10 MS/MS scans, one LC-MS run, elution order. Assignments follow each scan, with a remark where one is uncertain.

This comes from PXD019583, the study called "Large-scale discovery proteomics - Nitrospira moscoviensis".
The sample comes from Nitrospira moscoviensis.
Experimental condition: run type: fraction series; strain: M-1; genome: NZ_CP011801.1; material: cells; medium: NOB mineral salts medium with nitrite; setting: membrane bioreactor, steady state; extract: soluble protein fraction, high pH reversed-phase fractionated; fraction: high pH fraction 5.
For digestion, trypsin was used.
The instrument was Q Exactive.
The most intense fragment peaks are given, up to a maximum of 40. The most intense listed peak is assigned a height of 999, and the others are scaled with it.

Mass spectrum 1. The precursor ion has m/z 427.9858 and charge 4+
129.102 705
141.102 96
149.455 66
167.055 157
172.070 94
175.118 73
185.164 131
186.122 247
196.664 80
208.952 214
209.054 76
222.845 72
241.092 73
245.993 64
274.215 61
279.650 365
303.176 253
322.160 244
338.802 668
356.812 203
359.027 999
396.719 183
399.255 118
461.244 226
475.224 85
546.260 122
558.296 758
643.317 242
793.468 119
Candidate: NGSVVRPSPAGKPGGATR via the M+1 peak - 0.60
Explained peaks:
m/z 172.070: b2
m/z 175.118: y1
m/z 241.092: b3-H2O
m/z 279.650: y6++
m/z 461.244: y5
m/z 558.296: y6

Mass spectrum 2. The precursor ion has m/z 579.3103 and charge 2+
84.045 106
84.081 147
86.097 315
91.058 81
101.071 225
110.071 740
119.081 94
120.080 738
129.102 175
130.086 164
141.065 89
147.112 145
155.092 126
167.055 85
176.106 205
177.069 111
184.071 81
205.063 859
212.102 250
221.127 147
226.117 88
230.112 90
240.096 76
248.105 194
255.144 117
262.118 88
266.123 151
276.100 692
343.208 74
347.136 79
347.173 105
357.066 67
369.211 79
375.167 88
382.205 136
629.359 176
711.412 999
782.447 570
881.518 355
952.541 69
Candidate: M[Oxidation]GAVAPSLAAPR via the M+1 peak - 0.90
Formula: C49H85N15O15S
Protein match: DUF4261 domain-containing protein (NITMOv2_4327, A0A0K2GIA8)
Species: Nitrospira moscoviensis
Order taken from the database: M1-G2, P6-A9, A10-R12
Explained peaks:
m/z 86.097: imm(L/I)
m/z 141.065: b2-CH4SO
m/z 177.069: a2
m/z 205.063: b2
m/z 212.102: b3-CH4SO
m/z 248.105: a3
m/z 255.144: y2-NH3
m/z 276.100: b3
m/z 343.208: y3
m/z 347.173: a4
m/z 369.211: APSL internal
m/z 375.167: b4
m/z 382.205: b5-CH4SO
m/z 711.412: y7
m/z 782.447: y8
m/z 881.518: y9

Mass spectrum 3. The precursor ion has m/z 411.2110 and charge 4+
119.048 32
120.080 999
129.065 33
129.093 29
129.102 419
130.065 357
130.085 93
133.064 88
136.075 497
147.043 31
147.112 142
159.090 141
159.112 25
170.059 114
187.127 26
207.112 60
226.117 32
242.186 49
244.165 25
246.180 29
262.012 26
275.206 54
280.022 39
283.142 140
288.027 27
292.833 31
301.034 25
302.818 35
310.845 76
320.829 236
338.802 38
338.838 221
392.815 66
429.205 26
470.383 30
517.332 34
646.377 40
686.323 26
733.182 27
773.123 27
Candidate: unknown

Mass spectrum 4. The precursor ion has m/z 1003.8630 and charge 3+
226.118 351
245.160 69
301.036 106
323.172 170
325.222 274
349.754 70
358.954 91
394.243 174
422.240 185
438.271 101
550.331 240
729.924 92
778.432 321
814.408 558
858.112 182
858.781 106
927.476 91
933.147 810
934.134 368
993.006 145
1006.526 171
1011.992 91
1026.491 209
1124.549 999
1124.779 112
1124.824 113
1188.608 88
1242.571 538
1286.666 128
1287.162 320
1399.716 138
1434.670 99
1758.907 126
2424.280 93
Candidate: LVPGAPVKPVPAAEAVRN[Deamidated]GQAGDGTPAGAANR - 0.55
Explained peaks:
m/z 226.118: PGA internal
m/z 323.172: PGAP internal
m/z 325.222: PVK internal
m/z 422.240: PGAPV internal
m/z 438.271: b5
m/z 550.331: PGAPVK internal
m/z 814.408: y9
m/z 933.147: y30+++
m/z 1026.491: y22++
m/z 1124.549: y24++
m/z 1188.608: y25++
m/z 1242.571: y14
m/z 1286.666: y27++
m/z 1287.162: y27++ isotope

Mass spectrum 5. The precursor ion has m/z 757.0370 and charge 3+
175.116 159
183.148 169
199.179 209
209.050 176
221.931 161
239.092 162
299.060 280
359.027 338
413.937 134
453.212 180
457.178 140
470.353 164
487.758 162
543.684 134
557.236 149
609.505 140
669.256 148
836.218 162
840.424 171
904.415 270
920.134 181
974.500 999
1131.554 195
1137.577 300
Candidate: ADAIRETM[Oxidation]VQYPSGQVMTVR via the M+1 peak - 0.60
Explained peaks:
m/z 175.116: y1
m/z 487.758: y9++
m/z 840.424: b8-CH4SO
m/z 904.415: b8
m/z 974.500: y9
m/z 1131.554: b10
m/z 1137.577: y10

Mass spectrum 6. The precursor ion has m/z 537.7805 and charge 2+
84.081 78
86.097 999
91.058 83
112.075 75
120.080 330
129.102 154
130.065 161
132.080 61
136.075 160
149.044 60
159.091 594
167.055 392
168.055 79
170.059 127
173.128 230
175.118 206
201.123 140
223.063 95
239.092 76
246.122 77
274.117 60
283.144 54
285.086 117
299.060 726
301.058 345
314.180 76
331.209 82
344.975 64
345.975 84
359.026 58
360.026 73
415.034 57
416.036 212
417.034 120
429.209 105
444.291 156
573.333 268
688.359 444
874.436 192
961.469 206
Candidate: LSWDEIK[Formyl]R - 0.90
Formula: C48H75N13O15
Protein match: Putative Nitrite oxidoreductase, alpha subunit (NITMOv2_4538, A0A0K2GJY5)
Species: Nitrospira moscoviensis
Order taken from the database: none
Explained peaks:
m/z 86.097: imm(L/I)
m/z 159.091: imm(W)
m/z 173.128: a2
m/z 175.118: y1
m/z 201.123: b2
m/z 246.122: SW-CO internal
m/z 274.117: SW internal
m/z 314.180: y2-NH3
m/z 331.209: y2
m/z 429.209: y6-NH3++
m/z 444.291: y3
m/z 573.333: y4
m/z 688.359: y5
m/z 874.436: y6
m/z 961.469: y7

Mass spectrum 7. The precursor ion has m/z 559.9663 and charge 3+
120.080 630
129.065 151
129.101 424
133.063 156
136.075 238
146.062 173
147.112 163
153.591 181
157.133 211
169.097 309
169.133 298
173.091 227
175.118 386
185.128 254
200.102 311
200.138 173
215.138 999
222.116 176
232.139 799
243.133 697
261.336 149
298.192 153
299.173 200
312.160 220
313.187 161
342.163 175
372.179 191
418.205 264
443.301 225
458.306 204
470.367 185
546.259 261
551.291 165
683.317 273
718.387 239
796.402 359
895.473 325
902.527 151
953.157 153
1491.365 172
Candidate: LEELAQVVLHQAN[Deamidated]GR - 0.99
Formula: C72H120N22O24
Protein match: 3-oxoacyl-[acyl-carrier-protein] synthase 3 (fabH, A0A0K2G958)
Species: Nitrospira moscoviensis
Order taken from the database: L1-E2, L4-V7, A12-N13
Explained peaks:
m/z 157.133: LA-CO internal
m/z 175.118: y1
m/z 185.128: LA internal
m/z 200.102: AQ internal
m/z 215.138: a2
m/z 232.139: y2
m/z 243.133: b2
m/z 313.187: LAQ internal
m/z 342.163: y6++
m/z 372.179: b3
m/z 418.205: y4
m/z 546.259: y5
m/z 683.317: y6
m/z 718.387: y13++
m/z 796.402: y7
m/z 895.473: y8

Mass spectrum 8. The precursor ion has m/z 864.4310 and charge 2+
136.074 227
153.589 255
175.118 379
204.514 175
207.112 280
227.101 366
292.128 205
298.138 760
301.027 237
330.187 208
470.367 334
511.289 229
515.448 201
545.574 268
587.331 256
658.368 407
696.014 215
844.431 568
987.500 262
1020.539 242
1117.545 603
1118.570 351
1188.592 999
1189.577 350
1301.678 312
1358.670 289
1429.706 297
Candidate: APEAGIAC[Carbamidomethyl]LGEAPALMR via the M+1 peak - 0.99
Formula: C73H123N21O23S2
Protein match: VWFA domain-containing protein (NITMOv2_4068, A0A0K2GIM2)
Species: Nitrospira moscoviensis
Order taken from the database: A1-E3, C8-L9, G10-E11, P13-M16
Explained peaks:
m/z 175.118: y1
m/z 227.101: PE internal
m/z 298.138: b3
m/z 587.331: y5
m/z 658.368: y6
m/z 844.431: y8
m/z 1117.545: y10
m/z 1188.592: y11
m/z 1301.678: y12
m/z 1358.670: y13
m/z 1429.706: y14

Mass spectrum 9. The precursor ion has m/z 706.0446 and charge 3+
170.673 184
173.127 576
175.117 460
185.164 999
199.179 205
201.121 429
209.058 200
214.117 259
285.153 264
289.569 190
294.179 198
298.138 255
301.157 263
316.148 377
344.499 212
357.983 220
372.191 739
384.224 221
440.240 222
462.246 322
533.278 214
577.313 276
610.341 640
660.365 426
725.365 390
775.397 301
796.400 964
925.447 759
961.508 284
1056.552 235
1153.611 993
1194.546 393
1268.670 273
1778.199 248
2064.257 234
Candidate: LSDLAPLHNPPALDAIEATR via the M+2 peak - 0.90
Formula: C93H152N26O30
Protein match: Acetate kinase (ackA, A0A0K2GDC4)
Species: Nitrospira moscoviensis
Order taken from the database: L1-S2, L4-N9, P11-L13, A15-T19
Explained peaks:
m/z 173.127: a2
m/z 175.117: y1
m/z 201.121: b2
m/z 298.138: b3-H2O
m/z 316.148: b3
m/z 462.246: PLHN internal
m/z 577.313: y11++
m/z 660.365: y6
m/z 775.397: y7
m/z 961.508: b9
m/z 1056.552: y10
m/z 1153.611: y11

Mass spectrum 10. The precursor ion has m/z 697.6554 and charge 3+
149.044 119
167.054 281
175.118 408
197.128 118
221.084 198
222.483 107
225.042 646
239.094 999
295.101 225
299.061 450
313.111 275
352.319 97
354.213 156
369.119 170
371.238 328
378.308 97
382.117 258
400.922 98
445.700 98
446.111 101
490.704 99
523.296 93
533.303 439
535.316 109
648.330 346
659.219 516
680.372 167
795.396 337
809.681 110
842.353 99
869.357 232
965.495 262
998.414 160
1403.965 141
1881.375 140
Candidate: C[Pyro-carbamidomethyl]THYGGPLEQGLFDGTTVR - 0.70
Explained peaks:
m/z 175.118: y1
m/z 382.117: b3
m/z 490.704: b9-H2O++
m/z 533.303: y5
m/z 648.330: y6
m/z 659.219: b6
m/z 795.396: y7
m/z 869.357: b8
m/z 965.495: y9